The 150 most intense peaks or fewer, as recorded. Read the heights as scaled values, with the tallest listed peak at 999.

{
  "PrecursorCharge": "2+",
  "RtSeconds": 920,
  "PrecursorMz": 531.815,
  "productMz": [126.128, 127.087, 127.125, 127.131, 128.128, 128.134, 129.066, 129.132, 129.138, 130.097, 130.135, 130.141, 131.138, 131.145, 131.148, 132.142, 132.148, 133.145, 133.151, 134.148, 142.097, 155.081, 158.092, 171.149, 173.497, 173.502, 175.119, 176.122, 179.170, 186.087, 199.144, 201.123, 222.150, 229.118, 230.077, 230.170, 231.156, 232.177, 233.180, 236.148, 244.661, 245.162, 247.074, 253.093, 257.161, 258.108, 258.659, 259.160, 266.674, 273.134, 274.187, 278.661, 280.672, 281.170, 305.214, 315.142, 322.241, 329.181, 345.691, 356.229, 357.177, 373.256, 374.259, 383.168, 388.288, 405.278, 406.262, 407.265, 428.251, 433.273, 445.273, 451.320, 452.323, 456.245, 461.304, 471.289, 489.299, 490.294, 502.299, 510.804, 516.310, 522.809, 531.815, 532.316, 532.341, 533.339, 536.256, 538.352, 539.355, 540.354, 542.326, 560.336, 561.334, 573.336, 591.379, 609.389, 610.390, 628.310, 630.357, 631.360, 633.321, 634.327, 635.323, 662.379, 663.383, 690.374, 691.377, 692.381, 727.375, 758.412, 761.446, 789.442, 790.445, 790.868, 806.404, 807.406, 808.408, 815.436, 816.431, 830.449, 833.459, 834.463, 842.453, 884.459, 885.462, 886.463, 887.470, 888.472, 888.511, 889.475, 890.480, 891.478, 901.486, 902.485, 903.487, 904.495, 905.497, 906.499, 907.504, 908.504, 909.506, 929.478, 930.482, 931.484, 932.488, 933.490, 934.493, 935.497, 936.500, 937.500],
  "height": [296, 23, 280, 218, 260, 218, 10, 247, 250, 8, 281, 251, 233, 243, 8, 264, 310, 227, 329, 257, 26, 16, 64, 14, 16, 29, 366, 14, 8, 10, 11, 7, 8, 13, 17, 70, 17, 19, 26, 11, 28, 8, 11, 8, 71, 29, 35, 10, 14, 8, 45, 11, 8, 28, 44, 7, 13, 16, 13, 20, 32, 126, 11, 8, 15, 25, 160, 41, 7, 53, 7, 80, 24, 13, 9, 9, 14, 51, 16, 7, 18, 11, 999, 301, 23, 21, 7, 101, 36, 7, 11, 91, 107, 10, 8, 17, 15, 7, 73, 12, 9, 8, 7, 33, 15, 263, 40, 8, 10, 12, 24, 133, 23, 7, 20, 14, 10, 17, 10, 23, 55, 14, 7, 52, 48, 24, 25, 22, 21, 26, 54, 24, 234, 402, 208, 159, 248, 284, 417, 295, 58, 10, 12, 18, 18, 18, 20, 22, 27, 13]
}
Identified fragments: 126.128 [reporter], 127.125 [reporter], 127.131 [reporter], 128.128 [reporter], 128.134 [reporter], 129.132 [reporter], 129.138 [reporter], 130.135 [reporter], 130.141 [reporter], 131.138 [reporter], 131.145 [reporter], 131.148 [reporter], 132.142 [reporter], 132.148 [reporter], 133.145 [reporter], 133.151 [reporter], 134.148 [reporter], 158.092 [y1-NH3], 175.119 [y1], 176.122 [y1 iso1], 257.161 [y2-NH3], 258.108 [internal GAE], 274.187 [y2], 278.661 [y5-NH3++], 305.214 [tag ion], 356.229 [y3-NH3], 357.177 [internal GAEV], 373.256 [y3], 374.259 [y3 iso1], 405.278 [a1], 433.273 [b1], 490.294 [b2], 502.299 [y4], 522.809 [p-H2O++], 531.815 [p++], 532.316 [p++ iso1], 561.334 [b3], 573.336 [y5], 630.357 [y6], 631.360 [y6 iso1], 662.379 [a4], 663.383 [a4 iso1], 690.374 [b4], 691.377 [b4 iso1], 692.381 [b4 iso2], 761.446 [a5], 789.442 [b5], 790.445 [b5 iso1], 888.511 [b6]
Peptide call: [+304.2071]-QGAEVVR 0.99
Elemental formula: C39[13C]7H80N12[15N]2O14; Order taken from the database: none

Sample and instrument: Source species: Rattus norvegicus. Conditions of this sample: material: whole brain. Proteolytic enzyme: trypsin. The measurements used Orbitrap Fusion as the mass spectrometer and HCD for fragmentation.